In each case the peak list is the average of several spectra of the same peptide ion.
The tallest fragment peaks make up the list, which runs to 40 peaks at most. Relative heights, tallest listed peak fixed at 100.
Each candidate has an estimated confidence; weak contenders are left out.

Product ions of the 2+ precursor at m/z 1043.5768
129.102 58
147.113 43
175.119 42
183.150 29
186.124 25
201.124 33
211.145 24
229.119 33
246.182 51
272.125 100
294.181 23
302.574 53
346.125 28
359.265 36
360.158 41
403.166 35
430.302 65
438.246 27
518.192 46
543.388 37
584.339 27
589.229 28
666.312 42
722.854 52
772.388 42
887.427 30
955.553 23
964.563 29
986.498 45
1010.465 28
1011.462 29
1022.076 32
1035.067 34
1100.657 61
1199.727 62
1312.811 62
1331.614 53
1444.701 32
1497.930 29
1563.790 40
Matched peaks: b2+ at 272.13 | y4+ at 430.30 | y11+ at 1199.73 | y12+ at 1312.81 | y10+ at 1100.66 | y1-H2O+ at 129.10 | b12+ at 1331.61 | b13++ at 722.85 | y2+ at 246.18 | b4+ at 518.19 | b9+ at 986.50 | y1+ at 147.11 | b14++ at 772.39 | b12++ at 666.31 | int(IMD) at 360.16 | y5+ at 543.39 | y3+ at 359.27 | b3+ at 403.17 | precursor-NH3++ at 1035.07 | int(VT) at 201.12 | b13+ at 1444.70 | b8+ at 887.43 | y14+ at 1497.93 | y18++ at 964.56 | int(TDE) at 346.13 | b5+ at 589.23 | int(GK) at 186.12 | y18-H2O++ at 955.55
Putative IDs:
1. [+43.0058]-DIMDAGKLVTDELVIALVK [confident, 99%]
Chemical formula: C92H160N22O30S
Calculated monoisotopic mass: 2085.1391 Da
Matched intensity: 76%
Bond coverage: 15 of 18
Protein: Adenylate kinase (adk, P69441)
Protein positions: 51-69

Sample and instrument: The biological material was derived from Escherichia coli. How were the ions fragmented? By HCD.